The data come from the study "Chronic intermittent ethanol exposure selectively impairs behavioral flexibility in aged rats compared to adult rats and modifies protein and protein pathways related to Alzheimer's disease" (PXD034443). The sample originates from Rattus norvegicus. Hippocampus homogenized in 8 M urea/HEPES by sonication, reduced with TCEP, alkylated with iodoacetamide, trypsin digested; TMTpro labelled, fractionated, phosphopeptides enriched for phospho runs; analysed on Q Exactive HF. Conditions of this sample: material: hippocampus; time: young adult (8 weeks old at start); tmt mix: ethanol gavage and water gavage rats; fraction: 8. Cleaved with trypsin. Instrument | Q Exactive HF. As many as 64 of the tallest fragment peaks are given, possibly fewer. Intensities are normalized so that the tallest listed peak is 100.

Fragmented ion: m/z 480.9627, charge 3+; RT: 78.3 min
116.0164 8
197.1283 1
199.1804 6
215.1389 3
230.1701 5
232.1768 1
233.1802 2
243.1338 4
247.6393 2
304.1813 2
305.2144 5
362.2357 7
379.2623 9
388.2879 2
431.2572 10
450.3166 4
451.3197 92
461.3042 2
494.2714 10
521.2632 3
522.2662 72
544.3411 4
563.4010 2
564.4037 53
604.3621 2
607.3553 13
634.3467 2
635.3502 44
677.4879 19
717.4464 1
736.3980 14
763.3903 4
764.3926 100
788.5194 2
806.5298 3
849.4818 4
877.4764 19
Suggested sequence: [TMTpro]-GC[Carbamidomethyl]LELIK[TMTpro]
How sure: 0.99
Could also be: none
Modifications: a TMTpro tag on the N-terminus, carbamidomethylation on C2 and a TMTpro tag on K7; Mass error: -0.3 ppm; Share of listed intensity explained: 87%; Backbone bonds with an ion: 6 of 6; Observed mass: 1439.866 Da; Order taken from the database: none
Peak assignments: 451.3197 y1, 564.4037 y2, 677.4879 y3, 806.5298 y4, 362.2357 b1, 522.2662 b2, 635.3502 b3, 764.3926 b4, 877.4764 b5, 788.5194 y4-H2O, 494.2714 a2, 607.3553 a3, 736.3980 a4, 849.4818 a5, 215.1389 int. LE-CO, 243.1338 int. LE, 305.2144 tag ion